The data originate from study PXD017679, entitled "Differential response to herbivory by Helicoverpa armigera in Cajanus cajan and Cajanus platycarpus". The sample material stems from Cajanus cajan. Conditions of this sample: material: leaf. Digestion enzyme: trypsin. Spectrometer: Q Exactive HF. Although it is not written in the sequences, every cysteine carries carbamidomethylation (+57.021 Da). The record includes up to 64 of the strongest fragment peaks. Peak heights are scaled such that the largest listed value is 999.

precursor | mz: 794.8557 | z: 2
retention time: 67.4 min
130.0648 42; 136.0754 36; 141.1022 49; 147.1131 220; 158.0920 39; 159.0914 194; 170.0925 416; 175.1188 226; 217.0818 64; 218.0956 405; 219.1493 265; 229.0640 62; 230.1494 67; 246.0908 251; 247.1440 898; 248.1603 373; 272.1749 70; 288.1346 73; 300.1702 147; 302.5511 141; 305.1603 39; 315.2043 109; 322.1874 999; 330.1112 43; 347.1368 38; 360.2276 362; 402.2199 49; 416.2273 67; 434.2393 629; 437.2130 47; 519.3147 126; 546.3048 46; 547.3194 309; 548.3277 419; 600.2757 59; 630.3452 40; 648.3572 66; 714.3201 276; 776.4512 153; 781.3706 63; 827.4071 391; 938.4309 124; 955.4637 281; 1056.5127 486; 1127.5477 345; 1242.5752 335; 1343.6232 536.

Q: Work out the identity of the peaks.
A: 136.0754 imm. Y, 158.0920 y1-NH3, 175.1188 y1, 217.0818 TD internal, 218.0956 a2, 229.0640 b2-NH3, 246.0908 b2, 305.1603 y2-NH3, 322.1874 y2, 330.1112 b3-NH3, 347.1368 b3, 437.2130 y3, 600.2757 y4, 714.3201 y5, 827.4071 y6, 938.4309 y7-NH3, 955.4637 y7, 1056.5127 y8, 1127.5477 y9, 1242.5752 y10, 1343.6232 y11

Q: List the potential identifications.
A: NMTDATQLNYDFR
Chance of being right: 99%
Other contenders: -

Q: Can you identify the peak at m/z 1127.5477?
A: Assignment for m/z 1127.5477: y9, i.e. the last 9 residues (ATQLNYDFR), charge 1+.

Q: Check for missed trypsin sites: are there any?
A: None were missed.

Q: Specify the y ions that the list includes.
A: y1, y2, y3, y4, y5, y6, y7, y8, y9, y10 and y11.

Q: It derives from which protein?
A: Coatomer subunit alpha-2 (KK1_023071, A0A151T0S4), residues 988 to 1000 (shared; other genes: 1).